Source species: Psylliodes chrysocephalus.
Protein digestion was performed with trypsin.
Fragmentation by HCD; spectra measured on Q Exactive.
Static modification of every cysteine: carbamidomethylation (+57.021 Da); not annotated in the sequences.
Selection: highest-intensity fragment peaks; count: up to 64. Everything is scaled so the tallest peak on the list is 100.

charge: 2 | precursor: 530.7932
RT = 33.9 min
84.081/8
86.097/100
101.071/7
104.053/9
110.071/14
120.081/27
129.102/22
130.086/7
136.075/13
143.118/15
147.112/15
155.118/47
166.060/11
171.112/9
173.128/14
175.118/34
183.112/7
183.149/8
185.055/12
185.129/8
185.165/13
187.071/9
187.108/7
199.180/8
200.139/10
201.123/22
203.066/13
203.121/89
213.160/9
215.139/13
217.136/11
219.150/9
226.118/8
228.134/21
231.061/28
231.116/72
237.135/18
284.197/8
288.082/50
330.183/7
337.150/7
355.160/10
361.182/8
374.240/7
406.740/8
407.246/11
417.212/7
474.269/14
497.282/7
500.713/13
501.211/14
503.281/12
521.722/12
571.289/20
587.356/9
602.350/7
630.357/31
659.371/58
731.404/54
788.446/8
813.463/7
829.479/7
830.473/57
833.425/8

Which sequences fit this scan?
VMVTGVLADR (0.99)

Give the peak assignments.
86.097 immonium L/I, 104.053 immonium M, 173.128 int. VT-CO, 175.118 y1, 183.112 int. VT-H2O, 185.129 int. LA, 185.165 int. VL-CO, 187.071 int. AD, 201.123 int. VT, 203.121 a2, 213.160 int. VL, 231.116 b2, 284.197 int. VLA, 330.183 b3, 361.182 y3, 474.269 y4, 630.357 y6, 731.404 y7, 830.473 y8

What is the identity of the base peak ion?
Peak m/z 86.097 -> immonium L/I: the immonium ion of leucine or isoleucine.